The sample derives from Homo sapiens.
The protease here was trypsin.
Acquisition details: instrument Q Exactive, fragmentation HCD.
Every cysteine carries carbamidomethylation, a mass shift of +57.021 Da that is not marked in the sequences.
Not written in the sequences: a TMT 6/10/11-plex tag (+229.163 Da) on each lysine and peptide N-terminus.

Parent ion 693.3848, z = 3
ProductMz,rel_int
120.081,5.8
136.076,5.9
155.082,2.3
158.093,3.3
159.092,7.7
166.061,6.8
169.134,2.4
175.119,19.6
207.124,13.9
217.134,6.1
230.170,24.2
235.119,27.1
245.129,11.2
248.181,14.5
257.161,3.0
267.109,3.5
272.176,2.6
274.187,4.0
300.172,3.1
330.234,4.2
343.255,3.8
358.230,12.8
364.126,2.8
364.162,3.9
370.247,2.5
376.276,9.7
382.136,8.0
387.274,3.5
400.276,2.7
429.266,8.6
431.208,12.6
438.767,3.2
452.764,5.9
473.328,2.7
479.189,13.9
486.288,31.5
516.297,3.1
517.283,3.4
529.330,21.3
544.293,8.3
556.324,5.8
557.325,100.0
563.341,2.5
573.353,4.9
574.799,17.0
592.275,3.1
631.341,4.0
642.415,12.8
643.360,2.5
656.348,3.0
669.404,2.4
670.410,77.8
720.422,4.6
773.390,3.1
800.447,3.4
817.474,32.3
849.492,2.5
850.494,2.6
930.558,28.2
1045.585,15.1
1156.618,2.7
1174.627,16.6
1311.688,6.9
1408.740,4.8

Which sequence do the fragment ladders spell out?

Precursor: m/z 693.3848; charge: 3+; neutral mass: 2077.133 Da.

y series read C-terminus first; origin at water plus a proton (19.018):
y1 175.119: +156.101 = R
y2 274.187: +99.068 = V
y3 387.274: +113.087 = L/I
y4 573.353: +186.079 = W
y5 720.422: +147.069 = F
y6 817.474: +97.052 = P
y7 930.558: +113.084 = L/I
y8 1045.585: +115.027 = D
y9 1174.627: +129.042 = E
y10 1311.688: +137.061 = H
y11 1408.740: +97.052 = P
End of the y ladder to MH+: 669.40 = a gap, not read here

b series, read from the N-terminus, beginning at a proton (1.007):
b1 358.230: +357.223 = Q with the terminal +229.16
b2 429.266: +71.036 = A
b3 486.288: +57.022 = G
b4 557.325: +71.037 = A
b5 670.410: +113.085 = L/I

The peptide in the match is QAGALPHEDLPFWLVR, at 2077.131 Da by calculation. The steps do not tell L from I, so the letters chosen there are not shown by the ladders.

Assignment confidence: 99%
Explained peaks: 120.081 imm(F) | 158.093 y1-NH3 | 159.092 imm(W) | 175.119 y1 | 207.124 int(PH-CO) | 217.134 int(PF-CO) | 230.170 cleaved tag | 235.119 int(PH) | 245.129 int(PF) | 257.161 y2-NH3 | 267.109 int(HE) | 272.176 int(WL-CO) | 274.187 y2 | 300.172 int(WL) | 330.234 a1 | 358.230 b1 | 364.126 int(HED-H2O) | 364.162 int(PHE) | 370.247 y3-NH3 | 382.136 int(HED) | 387.274 y3 | 429.266 b2 | 431.208 int(PFW) | 452.764 b7++ | 479.189 int(PHED) | 486.288 b3 | 517.283 b8++ | 529.330 a4 | 544.293 int(LPFW) | 556.324 y4-NH3 | 557.325 b4 | 573.353 y4 | 574.799 b9++ | 592.275 int(PHEDL) | 631.341 b10++ | 642.415 a5 | 643.360 int(PFWLV) | 656.348 y10++ | 670.410 b5 | 720.422 y5 | 800.447 y6-NH3 | 817.474 y6 | 930.558 y7 | 1045.585 y8 | 1156.618 y9-H2O | 1174.627 y9 | 1311.688 y10 | 1408.740 y11